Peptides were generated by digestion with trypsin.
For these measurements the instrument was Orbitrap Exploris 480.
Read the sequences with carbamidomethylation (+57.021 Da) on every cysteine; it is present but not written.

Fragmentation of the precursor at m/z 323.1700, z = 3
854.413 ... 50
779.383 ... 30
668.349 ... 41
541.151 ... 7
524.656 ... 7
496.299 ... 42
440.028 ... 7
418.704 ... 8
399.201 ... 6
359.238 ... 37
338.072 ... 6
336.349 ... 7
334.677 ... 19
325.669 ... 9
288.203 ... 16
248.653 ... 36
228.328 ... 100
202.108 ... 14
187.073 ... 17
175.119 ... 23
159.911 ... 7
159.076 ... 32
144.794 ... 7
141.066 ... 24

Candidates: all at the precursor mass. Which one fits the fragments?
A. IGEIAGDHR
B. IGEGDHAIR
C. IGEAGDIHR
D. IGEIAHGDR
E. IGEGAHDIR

IGEGDHAIR, option B. Ion types: b and y; matched: 5 for A, 9 for B, 5 for C, 5 for D and 6 for E.

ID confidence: firm
Fragment ions:
ion	m/z
y1	175.119
y2	288.203
y3	359.238
y4	496.299
y4(2+)	248.653
y6	668.349
y6(2+)	334.677
y7(2+)	399.201
y8	854.413
y6-H2O(2+)	325.669
y7-H2O	779.383
y8-H2O(2+)	418.704
GE-CO internal	159.076
GE internal	187.073